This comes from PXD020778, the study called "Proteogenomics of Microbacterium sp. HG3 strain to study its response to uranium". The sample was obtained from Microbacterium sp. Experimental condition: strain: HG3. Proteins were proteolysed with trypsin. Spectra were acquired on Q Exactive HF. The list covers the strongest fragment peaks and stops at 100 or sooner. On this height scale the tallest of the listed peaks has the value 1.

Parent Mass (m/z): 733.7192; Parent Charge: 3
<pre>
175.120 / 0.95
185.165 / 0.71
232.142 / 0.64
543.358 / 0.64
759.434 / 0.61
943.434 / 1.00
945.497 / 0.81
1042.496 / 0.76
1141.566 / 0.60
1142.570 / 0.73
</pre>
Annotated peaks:
mz,ion
943.434,b8
175.120,y1
945.497,y9
1042.496,b9
1142.570,b10 isotope
543.358,y5
232.142,y2
759.434,y7
1141.566,b10
Hits:
#1 AGEVQ[+0.9840]RDWVVIDATDVVLGR (favoured)